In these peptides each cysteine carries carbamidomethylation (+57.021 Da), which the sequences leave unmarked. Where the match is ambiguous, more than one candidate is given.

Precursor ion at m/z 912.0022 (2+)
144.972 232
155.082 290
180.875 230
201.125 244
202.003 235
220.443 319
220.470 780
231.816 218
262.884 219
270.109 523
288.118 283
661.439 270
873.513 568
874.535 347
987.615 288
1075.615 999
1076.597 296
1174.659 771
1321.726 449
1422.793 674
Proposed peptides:
1. ATDITFVTTPDLLLFR, high, 90%
Chemical formula: C85H135N19O25 | Calculated monoisotopic mass: 1821.9877 Da | Explained intensity: 49% | Backbone bonds with an ion: 6 of 15 | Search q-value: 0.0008 | Observed mass: 1821.990 Da | Residues the ladder does not order: A1-D3, F6-V7, P10-D11, L12-R16
Annotated peaks:
y5 661.439
y7 +PD 873.513
y9 +TT 1075.615
y11 +FV 1321.726
y12 +T 1422.793
b3 +ATD 288.118
b2-H2O 155.082
b3-H2O 270.109

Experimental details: Digestion enzyme: trypsin. Which instrument? Orbitrap Fusion. Fragment peaks have been charge-reduced to 1+ wherever their charge could be determined.